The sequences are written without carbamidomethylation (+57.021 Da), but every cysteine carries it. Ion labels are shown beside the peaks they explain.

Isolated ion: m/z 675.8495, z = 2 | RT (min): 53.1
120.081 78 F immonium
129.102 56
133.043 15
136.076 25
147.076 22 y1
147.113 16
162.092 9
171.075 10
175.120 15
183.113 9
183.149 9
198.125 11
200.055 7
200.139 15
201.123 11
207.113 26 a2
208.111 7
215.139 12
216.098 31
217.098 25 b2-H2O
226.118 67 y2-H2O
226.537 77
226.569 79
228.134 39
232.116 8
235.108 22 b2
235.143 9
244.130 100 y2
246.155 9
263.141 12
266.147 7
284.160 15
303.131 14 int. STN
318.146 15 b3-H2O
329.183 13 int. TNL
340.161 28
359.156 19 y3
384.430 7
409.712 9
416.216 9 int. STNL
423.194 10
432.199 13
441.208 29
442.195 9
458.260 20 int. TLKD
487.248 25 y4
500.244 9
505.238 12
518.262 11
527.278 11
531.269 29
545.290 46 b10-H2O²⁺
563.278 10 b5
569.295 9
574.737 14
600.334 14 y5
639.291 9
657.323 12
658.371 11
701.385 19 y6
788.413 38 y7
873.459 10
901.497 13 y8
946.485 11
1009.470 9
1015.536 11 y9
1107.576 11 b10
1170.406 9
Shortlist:
* FSTNLSTLKDPQ, 0.99
Mods: none; Elemental formula: C59H95N15O21; Theoretical neutral mass: 1349.6827 Da; Error: +1.3 ppm; Explained intensity: 44%; Cleavages seen: 10 of 11; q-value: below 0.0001; Protein: Fervidolysin (fls, Q93LQ6); Neutral mass: 1349.684 Da; Termini: one end was not made by the enzyme; Residues the ladder does not order: F1-S2

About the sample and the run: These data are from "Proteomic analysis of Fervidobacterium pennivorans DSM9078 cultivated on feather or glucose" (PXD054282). The sample was sourced from Fervidobacterium pennivorans DSM 9078. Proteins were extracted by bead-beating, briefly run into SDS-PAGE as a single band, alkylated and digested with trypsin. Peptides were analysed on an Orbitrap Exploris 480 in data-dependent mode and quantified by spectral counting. Recorded for this sample: strain: DSM 9078; genome: CP003260. Peptides were generated by digestion with trypsin. Tandem mass spectra were obtained on Orbitrap Exploris 480.